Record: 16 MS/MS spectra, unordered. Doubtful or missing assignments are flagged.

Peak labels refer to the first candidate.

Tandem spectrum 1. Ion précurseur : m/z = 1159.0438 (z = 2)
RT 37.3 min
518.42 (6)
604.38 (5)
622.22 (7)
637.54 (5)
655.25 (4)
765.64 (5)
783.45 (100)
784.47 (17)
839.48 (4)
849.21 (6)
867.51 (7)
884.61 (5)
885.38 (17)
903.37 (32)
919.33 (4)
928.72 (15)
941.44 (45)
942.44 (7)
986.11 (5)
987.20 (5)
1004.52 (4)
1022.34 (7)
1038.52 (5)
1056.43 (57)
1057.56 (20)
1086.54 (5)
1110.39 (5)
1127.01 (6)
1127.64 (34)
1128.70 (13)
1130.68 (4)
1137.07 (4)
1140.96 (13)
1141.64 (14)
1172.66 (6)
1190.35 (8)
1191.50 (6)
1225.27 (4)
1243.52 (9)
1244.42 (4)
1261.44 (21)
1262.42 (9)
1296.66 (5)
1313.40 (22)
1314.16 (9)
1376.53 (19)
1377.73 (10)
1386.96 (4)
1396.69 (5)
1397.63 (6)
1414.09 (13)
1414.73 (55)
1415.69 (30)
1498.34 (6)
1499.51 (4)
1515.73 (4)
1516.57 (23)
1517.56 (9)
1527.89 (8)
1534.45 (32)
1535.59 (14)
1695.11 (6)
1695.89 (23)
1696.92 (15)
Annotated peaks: 783.45 (y8), 1056.43 (y11), 1414.73 (y14), 941.44 (y10), 1127.64 (y12), 1534.45 (b15), 903.37 (b9), 1415.69 (y14 iso1), 1695.89 (y17), 1516.57 (b15-H2O), 1313.40 (y13), 1261.44 (b12), 1057.56 (y11 iso1), 1376.53 (b13), 885.38 (b9-H2O), 784.47 (y8 iso1), 1696.92 (y17 iso1), 928.72 (y18 2+), 1535.59 (b15 iso1), 1128.70 (y12 iso1), 1262.42 (b12 iso1), 1243.52 (b12-H2O), 1190.35 (b11), 1527.89 (y15), 622.22 (b6), 942.44 (y10 iso1), 867.51 (y9-NH3), 1397.63 (y14-NH3), 1191.50 (b11 iso1), 518.42 (y5), 1110.39 (y12-NH3), 884.61 (y9), 1038.52 (y11-H2O), 1396.69 (y14-H2O), 1296.66 (y13-NH3), 1244.42 (b12-H2O iso1), 1004.52 (b10)
Interpretation: SADSTC(cam)PAITWAN(deam)GTPPAGSQVK, near certain
Intensity explained: 81%

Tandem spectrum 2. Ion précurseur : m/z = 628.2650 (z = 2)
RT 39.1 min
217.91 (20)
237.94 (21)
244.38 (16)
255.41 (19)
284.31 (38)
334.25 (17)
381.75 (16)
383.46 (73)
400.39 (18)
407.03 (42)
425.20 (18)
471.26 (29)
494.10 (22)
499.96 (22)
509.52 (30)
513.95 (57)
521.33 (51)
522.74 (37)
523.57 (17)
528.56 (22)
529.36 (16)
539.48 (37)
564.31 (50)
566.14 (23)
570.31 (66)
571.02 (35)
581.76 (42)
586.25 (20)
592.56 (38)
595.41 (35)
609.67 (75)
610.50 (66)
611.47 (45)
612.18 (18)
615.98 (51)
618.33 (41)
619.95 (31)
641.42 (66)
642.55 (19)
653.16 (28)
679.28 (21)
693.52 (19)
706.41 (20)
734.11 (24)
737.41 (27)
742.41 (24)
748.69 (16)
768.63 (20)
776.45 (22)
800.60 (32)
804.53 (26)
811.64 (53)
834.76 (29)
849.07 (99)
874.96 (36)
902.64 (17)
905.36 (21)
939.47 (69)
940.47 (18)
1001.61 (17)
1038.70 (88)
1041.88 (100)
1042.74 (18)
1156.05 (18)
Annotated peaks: 1038.70 (y8), 939.47 (y7), 595.41 (b5), 742.41 (b6), 776.45 (y6), 255.41 (y2), 940.47 (y7 iso1), 1001.61 (b8)
Interpretation: GC(cam)VYDFC(cam)VVH, likely

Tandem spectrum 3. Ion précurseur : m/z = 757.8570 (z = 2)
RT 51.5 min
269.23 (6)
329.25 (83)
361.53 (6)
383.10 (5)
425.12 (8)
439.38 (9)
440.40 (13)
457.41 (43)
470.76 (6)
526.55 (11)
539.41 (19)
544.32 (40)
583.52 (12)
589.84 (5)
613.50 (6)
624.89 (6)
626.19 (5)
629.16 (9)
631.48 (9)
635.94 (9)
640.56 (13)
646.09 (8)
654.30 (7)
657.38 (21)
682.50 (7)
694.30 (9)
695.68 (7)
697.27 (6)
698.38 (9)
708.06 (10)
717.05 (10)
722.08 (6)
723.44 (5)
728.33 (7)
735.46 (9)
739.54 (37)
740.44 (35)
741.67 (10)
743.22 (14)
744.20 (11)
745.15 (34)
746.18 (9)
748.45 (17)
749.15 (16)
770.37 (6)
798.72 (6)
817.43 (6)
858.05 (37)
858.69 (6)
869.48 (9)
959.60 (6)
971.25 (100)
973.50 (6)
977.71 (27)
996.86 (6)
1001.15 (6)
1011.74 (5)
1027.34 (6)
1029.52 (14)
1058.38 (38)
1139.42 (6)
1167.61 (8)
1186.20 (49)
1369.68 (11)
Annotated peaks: 971.25 (b9), 329.25 (y3), 1186.20 (b11), 457.41 (y4), 544.32 (y5), 1058.38 (b10), 858.05 (b8), 745.15 (b7), 657.38 (y6), 1029.52 (y9), 746.18 (b7 iso1), 869.48 (y8), 646.09 (b6), 770.37 (y7), 1139.42 (y11-H2O)
Interpretation: C(pyrocam)VDGAC(cam)VLLSQPGR, likely

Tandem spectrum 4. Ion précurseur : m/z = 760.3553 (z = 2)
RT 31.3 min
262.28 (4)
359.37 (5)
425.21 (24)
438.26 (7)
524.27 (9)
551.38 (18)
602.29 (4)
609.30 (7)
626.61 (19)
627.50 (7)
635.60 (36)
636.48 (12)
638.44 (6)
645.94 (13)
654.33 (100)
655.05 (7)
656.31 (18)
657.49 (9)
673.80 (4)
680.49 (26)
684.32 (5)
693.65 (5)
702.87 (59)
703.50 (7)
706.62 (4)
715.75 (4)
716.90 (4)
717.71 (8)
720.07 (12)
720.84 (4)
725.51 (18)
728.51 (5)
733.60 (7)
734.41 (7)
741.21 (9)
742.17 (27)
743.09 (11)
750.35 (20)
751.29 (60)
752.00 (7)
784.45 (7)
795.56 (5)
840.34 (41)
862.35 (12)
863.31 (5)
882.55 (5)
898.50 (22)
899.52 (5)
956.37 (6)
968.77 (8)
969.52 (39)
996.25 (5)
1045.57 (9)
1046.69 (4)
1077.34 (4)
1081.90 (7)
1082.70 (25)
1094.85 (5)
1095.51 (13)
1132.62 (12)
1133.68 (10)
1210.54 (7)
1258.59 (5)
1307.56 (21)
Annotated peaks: 654.33 (y11 2+), 751.29 (precursor-H2O 2+), 702.87 (y12 2+), 840.34 (y7), 969.52 (y8), 680.49 (b6), 1082.70 (y9), 425.21 (y3), 1307.56 (y11), 725.51 (y6), 551.38 (b5), 1095.51 (b10), 524.27 (y4), 438.26 (b4), 1210.54 (y10), 638.44 (y5), 795.56 (b7), 882.55 (b8), 1258.59 (b11), 262.28 (y2)
Interpretation: DPPQLEN(deam)SNVYSR, near certain
Intensity explained: 55%

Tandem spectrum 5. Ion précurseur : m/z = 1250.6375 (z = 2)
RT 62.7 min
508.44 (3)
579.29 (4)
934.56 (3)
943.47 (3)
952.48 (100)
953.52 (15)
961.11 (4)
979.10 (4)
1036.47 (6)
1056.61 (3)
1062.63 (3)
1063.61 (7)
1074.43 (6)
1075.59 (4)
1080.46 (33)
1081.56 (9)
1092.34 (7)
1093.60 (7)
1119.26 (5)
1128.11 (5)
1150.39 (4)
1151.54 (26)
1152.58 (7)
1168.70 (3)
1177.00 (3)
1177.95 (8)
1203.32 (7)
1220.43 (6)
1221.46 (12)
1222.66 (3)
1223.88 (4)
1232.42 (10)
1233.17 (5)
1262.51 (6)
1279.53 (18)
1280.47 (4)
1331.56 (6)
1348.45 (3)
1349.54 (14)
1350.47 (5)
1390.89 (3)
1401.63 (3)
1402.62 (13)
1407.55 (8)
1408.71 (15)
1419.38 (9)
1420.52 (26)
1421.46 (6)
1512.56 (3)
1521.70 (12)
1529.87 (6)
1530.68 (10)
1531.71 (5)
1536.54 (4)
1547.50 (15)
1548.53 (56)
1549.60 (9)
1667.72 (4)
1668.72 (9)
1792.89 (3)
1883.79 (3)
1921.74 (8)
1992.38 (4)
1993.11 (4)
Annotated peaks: 952.48 (y8), 1548.53 (b14), 1080.46 (y9), 1420.52 (b13), 1151.54 (y10), 1279.53 (y11), 1408.71 (y12), 953.52 (y8 iso1), 1349.54 (b12), 1402.62 (b13-H2O), 1521.70 (y13), 1221.46 (b11), 1530.68 (b14-H2O), 1549.60 (b14 iso1), 1081.56 (y9 iso1), 1668.72 (y14), 1921.74 (b17), 1152.58 (y10 iso1), 1092.34 (b10), 1074.43 (b10-H2O), 1331.56 (b12-H2O), 1262.51 (y11-NH3), 1036.47 (y18 2+), 1421.46 (b13 iso1), 1350.47 (b12 iso1), 579.29 (y5), 1150.39 (y20 2+), 1280.47 (y11 iso1), 1075.59 (b10-H2O iso1), 1792.89 (b16), 1883.79 (y16)
Interpretation: SILDTSSQFLQ(deam)QAQPFEAYVVK, likely or SILDTSSQFLQQ(deam)AQPFEAYVVK, long shot

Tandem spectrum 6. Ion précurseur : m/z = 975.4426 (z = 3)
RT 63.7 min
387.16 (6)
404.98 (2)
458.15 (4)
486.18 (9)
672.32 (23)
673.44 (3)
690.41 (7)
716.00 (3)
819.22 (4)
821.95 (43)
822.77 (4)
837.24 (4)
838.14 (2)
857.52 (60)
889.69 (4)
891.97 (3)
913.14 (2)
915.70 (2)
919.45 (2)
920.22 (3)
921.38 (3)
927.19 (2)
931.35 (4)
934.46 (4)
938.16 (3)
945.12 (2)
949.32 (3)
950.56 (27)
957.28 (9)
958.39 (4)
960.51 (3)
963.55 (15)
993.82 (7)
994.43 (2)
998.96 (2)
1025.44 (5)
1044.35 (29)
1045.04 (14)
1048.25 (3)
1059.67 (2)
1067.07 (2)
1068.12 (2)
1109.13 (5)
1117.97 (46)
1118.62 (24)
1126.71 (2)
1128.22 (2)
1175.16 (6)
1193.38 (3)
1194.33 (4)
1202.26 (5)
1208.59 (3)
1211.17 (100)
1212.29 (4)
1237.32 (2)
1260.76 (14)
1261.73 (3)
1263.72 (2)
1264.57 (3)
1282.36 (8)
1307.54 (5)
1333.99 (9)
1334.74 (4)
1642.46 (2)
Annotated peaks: 1211.17 (y20 2+), 857.52 (y15 2+), 1117.97 (y19 2+), 821.95 (y14 2+), 1044.35 (y18 2+), 950.56 (y16 2+), 672.32 (b5-H2O), 1260.76 (y21 2+), 486.18 (b4-H2O), 1333.99 (y22 2+), 1282.36 (b10), 993.82 (y17 2+), 387.16 (b3-H2O), 1025.44 (b8), 819.22 (b6-H2O), 837.24 (b6), 1194.33 (b9-NH3), 673.44 (b5-H2O iso1), 1264.57 (b10-H2O), 1193.38 (b9-H2O), 716.00 (y12 2+), 938.16 (b7), 838.14 (b6 iso1), 404.98 (b3)
Interpretation: EQFVWFTSWAPDWSSTSNYLQHAH, very likely
Intensity explained: 70%

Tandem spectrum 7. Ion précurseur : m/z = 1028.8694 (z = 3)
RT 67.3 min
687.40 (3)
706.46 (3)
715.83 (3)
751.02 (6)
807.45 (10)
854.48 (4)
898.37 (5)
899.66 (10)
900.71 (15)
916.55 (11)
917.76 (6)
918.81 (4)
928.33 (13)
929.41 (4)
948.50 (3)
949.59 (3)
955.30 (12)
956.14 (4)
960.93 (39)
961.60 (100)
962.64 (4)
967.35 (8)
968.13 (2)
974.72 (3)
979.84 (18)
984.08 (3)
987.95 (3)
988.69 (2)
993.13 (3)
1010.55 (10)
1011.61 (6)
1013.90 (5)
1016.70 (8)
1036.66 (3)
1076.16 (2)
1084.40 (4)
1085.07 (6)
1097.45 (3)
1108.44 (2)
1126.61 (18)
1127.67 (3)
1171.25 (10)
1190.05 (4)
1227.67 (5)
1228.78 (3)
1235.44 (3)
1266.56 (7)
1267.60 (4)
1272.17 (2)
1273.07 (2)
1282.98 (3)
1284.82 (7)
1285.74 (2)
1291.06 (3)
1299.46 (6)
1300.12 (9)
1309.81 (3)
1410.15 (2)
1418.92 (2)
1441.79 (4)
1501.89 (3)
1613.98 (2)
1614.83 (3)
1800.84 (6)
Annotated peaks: 979.84 (b19 2+), 1126.61 (y11), 900.71 (b17 2+), 916.55 (y9), 1300.12 (y25-H2O 2+), 1284.82 (y13), 1800.84 (b17), 1085.07 (b21 2+), 1227.67 (y12), 706.46 (y7), 1228.78 (y12 iso1), 1501.89 (b15), 1127.67 (y11 iso1), 1614.83 (b16), 1285.74 (y13 iso1)
Interpretation: ALPSVEQFN(deam)ALTSAALWGTPLPLNADGTTK, toss-up or ALPSVEQ(deam)FNALTSAALWGTPLPLNADGTTK, long shot

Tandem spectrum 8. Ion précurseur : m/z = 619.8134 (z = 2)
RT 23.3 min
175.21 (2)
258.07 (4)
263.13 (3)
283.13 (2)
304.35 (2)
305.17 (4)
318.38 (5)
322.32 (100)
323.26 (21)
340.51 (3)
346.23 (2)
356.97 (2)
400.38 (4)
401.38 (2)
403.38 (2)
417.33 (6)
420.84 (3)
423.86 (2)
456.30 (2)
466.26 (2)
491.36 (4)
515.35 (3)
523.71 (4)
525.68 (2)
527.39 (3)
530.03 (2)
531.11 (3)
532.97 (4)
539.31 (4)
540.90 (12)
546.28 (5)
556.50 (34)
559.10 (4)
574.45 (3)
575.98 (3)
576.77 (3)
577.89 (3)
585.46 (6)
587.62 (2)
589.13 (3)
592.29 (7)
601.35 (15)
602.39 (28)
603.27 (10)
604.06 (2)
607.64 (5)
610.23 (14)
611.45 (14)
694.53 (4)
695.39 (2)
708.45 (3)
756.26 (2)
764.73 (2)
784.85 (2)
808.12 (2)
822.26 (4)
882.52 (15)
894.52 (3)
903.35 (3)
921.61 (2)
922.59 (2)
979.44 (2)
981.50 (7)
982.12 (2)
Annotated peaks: 882.52 (y7), 540.90 (y9 2+), 981.50 (y8), 417.33 (y4), 318.38 (y3), 694.53 (b6), 400.38 (y4-NH3), 258.07 (b3), 708.45 (y6), 921.61 (b8), 695.39 (b6 iso1)
Interpretation: SAVVC(pam)YQVGNK, very likely
Intensity explained: 15%

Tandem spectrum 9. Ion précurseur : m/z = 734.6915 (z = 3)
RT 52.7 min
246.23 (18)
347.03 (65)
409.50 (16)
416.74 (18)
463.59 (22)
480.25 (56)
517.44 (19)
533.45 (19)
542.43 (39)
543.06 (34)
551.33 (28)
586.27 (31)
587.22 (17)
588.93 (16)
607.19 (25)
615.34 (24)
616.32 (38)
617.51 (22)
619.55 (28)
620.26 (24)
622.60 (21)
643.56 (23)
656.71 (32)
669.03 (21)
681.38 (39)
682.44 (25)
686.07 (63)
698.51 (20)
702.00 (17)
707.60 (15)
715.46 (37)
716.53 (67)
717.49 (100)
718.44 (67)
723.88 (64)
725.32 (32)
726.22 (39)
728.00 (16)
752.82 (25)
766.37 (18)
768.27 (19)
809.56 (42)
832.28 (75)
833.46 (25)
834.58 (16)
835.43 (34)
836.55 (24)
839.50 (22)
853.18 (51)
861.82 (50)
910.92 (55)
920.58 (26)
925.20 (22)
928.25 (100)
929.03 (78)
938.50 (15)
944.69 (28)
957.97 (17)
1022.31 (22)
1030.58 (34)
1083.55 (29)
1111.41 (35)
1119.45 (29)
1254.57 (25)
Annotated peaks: 928.25 (y18 2+), 832.28 (b9), 347.03 (b4), 686.07 (y13 2+), 480.25 (y4), 910.92 (b19 2+), 861.82 (b18 2+), 542.43 (y10 2+), 681.38 (y6), 1030.58 (y20 2+), 586.27 (b7), 1083.55 (y10), 1119.45 (b12), 551.33 (b12-H2O 2+), 607.19 (y11 2+), 833.46 (b9 iso1), 839.50 (y8), 768.27 (y7)
Interpretation: AAGFPAAFVASEPFASSNPNIH, very likely
Intensity explained: 36%

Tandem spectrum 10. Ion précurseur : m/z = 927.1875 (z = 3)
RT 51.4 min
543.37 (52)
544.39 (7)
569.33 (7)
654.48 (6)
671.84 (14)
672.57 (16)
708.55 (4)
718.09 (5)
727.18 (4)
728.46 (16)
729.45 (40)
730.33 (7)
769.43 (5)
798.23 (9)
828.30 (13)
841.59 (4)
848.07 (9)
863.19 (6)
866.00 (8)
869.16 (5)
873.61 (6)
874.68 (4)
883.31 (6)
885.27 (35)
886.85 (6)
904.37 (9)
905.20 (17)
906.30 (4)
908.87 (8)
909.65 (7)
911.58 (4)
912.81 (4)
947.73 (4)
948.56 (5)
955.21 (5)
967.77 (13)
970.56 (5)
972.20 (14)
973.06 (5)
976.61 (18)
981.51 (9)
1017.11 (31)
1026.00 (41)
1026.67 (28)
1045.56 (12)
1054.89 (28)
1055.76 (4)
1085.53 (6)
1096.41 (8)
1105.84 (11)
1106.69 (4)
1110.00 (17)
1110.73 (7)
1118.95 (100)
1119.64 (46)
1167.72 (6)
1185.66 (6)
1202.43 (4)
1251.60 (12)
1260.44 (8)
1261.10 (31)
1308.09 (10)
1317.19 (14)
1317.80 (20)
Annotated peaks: 1118.95 (b23 2+), 543.37 (y5), 1026.00 (b21 2+), 729.45 (y7), 885.27 (y9), 1261.10 (b26 2+), 1017.11 (b21-H2O 2+), 1054.89 (b22 2+), 976.61 (b20 2+), 1110.00 (b23-H2O 2+), 1317.19 (b27 2+ or y27-H2O 2+), 828.30 (y8), 1045.56 (b22-H2O 2+), 1251.60 (b26-H2O 2+), 1105.84 (y23 2+), 1308.09 (b27-H2O 2+), 848.07 (b17 2+), 904.37 (b18 2+), 798.23 (y16 2+), 730.33 (y7 iso1), 544.39 (y5 iso1), 569.33 (b5), 1085.53 (y11), 1185.66 (b12), 970.56 (b10), 955.21 (y19 2+), 841.59 (y17 2+)
Interpretation: KEVIVSAGSVQSPGILELSGVGQ(deam)PSVLK, very likely
Intensity explained: 62%

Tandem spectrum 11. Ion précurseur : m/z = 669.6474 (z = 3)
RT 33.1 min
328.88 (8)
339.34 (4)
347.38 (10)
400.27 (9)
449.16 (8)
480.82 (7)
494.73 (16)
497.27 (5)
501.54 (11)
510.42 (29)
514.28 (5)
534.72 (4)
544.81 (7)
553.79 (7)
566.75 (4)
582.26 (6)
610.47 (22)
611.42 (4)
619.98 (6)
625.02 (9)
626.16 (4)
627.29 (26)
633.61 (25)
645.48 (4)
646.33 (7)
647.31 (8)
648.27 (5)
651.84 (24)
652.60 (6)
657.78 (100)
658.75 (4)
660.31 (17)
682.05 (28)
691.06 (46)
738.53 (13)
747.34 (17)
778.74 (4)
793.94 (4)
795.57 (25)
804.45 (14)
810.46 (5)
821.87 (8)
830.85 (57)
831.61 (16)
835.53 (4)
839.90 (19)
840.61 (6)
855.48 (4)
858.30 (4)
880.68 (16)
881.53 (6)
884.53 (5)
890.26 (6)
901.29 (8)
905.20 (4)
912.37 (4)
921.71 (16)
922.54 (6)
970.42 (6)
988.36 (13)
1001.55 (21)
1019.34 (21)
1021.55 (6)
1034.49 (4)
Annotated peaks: 830.85 (b16 2+), 691.06 (y13 2+), 510.42 (y10 2+), 627.29 (b6), 795.57 (y15-H2O 2+), 633.61 (y12 2+), 1019.34 (y10), 839.90 (y16 2+), 747.34 (y14 2+), 660.31 (y6-NH3), 494.73 (b9 2+), 804.45 (y15 2+), 738.53 (y14-H2O 2+), 988.36 (b9), 347.38 (y3), 400.27 (b4), 625.02 (y12-H2O 2+), 901.29 (b8), 553.79 (y11 2+), 970.42 (b9-H2O), 514.28 (b5), 497.27 (b5-NH3), 835.53 (y8)
Interpretation: N(deam)NVANINC(cam)SPSGTC(cam)GITVK, toss-up or NN(deam)VANINC(cam)SPSGTC(cam)GITVK, toss-up

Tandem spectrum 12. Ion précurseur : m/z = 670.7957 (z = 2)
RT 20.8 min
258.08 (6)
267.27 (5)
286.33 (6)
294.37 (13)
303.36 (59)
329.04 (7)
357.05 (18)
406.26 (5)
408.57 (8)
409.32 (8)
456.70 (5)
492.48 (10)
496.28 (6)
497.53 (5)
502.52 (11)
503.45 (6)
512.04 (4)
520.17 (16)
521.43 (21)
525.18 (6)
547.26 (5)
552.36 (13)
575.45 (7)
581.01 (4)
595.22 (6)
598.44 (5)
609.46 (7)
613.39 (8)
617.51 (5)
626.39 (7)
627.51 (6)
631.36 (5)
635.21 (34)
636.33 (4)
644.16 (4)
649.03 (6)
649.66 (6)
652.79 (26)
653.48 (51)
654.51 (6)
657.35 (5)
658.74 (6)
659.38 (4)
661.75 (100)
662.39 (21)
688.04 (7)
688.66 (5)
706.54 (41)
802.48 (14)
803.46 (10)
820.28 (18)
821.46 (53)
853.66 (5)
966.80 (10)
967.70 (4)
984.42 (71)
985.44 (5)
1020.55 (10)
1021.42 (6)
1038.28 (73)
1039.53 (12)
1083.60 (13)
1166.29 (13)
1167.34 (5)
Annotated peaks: 661.75 (precursor-H2O 2+), 1038.28 (b9), 984.42 (y7), 303.36 (y2), 821.46 (y6), 706.54 (y5), 635.21 (b6), 521.43 (y3), 357.05 (b4), 820.28 (b8), 520.17 (b5), 802.48 (b8-H2O), 1166.29 (b10), 1083.60 (y8), 1020.55 (b9-H2O), 329.04 (a4), 258.08 (b3), 985.44 (y7 iso1), 631.36 (y4-H2O), 1167.34 (b10 iso1), 636.33 (b6 iso1)
Interpretation: AGEVYDGQW(diox)QR, very likely
Intensity explained: 62%

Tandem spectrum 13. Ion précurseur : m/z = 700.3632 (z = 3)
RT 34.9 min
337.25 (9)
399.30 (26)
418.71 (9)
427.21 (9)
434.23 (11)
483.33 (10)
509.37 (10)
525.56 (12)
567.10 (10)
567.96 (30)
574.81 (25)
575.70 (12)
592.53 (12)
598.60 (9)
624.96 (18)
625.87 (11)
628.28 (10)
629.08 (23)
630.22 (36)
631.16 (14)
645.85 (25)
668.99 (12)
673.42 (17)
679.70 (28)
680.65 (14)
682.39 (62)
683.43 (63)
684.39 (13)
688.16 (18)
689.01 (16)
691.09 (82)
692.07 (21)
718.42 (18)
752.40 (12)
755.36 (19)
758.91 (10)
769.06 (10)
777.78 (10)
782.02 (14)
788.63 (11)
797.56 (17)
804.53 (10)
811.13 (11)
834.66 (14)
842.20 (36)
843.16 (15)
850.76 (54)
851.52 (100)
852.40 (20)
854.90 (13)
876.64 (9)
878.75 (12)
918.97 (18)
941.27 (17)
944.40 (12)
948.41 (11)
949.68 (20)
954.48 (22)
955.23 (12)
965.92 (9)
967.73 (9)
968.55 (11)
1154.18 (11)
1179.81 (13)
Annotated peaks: 851.52 (y8), 850.76 (y16 2+), 567.96 (b11 2+), 399.30 (b4), 852.40 (y8 iso1), 624.96 (b12 2+), 673.42 (b13 2+), 948.41 (y9-NH3), 483.33 (y9 2+), 758.91 (y14 2+)
Interpretation: VTVVPSNPQVINPN(deam)GGTNYK, toss-up or VTVVPSNPQVINPNGGTN(deam)YK, long shot

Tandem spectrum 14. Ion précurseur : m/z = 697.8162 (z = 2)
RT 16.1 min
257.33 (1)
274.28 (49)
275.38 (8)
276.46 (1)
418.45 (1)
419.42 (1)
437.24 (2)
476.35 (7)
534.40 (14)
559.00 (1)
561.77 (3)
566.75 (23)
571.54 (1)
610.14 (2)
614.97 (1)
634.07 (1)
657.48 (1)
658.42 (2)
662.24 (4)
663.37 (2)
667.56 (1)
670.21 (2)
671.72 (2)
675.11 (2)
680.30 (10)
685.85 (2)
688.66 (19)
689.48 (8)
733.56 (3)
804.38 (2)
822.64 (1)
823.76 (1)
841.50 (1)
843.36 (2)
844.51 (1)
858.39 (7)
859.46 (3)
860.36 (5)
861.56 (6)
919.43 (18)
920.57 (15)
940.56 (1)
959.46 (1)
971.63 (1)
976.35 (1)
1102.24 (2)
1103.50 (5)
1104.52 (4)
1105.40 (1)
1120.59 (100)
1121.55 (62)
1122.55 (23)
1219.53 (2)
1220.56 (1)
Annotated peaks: 274.28 (y2), 566.75 (y10 2+), 688.66 (precursor-H2O 2+), 919.43 (b8), 534.40 (b4), 476.35 (y4), 861.56 (y8), 1103.50 (b10-H2O)
Interpretation: FDRDQAAN(deam)SDVR, near certain
Intensity explained: 32%

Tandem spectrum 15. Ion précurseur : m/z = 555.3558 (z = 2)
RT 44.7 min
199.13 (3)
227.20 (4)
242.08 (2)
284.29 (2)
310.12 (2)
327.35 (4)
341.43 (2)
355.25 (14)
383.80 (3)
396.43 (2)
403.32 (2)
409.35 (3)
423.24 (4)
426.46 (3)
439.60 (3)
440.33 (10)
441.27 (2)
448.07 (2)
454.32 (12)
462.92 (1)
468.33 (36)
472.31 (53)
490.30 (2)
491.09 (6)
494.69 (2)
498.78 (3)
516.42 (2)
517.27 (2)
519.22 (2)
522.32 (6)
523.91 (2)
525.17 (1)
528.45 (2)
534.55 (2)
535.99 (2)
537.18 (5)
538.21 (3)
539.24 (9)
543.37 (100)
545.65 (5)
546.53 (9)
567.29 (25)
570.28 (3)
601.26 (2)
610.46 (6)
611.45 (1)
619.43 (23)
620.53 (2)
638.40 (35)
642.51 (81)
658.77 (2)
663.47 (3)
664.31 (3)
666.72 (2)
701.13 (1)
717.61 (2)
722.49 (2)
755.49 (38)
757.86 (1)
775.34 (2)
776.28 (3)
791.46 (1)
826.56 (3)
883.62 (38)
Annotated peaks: 543.37 (y5), 642.51 (y6), 472.31 (y4), 883.62 (y9), 755.49 (y7), 468.33 (b5), 638.40 (b7), 567.29 (b6), 355.25 (b4), 454.32 (y4-H2O), 440.33 (a5), 546.53 (precursor-H2O 2+), 610.46 (a7), 327.35 (a4), 227.20 (b2), 826.56 (y8), 498.78 (y10 2+), 199.13 (a2)
Interpretation: ILGALVAPLSR, near certain
Intensity explained: 78%

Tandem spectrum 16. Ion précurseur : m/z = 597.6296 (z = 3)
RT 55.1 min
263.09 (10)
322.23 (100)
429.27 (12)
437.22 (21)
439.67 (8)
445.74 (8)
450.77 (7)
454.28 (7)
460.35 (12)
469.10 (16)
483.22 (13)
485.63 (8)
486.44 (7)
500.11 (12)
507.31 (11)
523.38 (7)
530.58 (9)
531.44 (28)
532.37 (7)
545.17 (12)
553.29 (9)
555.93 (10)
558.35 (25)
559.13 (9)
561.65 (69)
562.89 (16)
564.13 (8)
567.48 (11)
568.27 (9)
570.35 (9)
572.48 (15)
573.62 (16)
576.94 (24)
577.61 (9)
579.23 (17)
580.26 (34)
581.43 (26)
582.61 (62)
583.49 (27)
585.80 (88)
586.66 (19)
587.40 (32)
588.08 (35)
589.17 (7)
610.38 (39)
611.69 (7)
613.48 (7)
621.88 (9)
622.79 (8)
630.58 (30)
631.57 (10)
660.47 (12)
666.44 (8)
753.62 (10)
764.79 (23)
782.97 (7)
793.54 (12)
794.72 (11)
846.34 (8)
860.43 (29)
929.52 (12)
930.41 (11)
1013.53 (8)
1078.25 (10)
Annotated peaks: 322.23 (y2), 610.38 (b5), 587.40 (b11-H2O 2+), 764.79 (y13 2+), 437.22 (y3), 507.31 (y8 2+), 263.09 (b2), 1013.53 (y8), 846.34 (y14 2+), 454.28 (b8 2+)
Interpretation: VYSFLPAQ(deam)GNIYDFR, likely or VYSFLPAQGN(deam)IYDFR, long shot

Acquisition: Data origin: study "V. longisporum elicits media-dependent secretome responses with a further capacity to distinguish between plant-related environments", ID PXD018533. Origin (species): Verticillium longisporum. Experimental condition: strain: Vl43; material: culture supernatant (exoproteome); medium: simulated xylem medium; time: 4 days in test medium after 4 days pre-culture. Protease: trypsin. Peptides were fragmented with CID and the spectra were recorded on LTQ Orbitrap Velos. The fragment scans are low resolution (about ±0.5 m/z).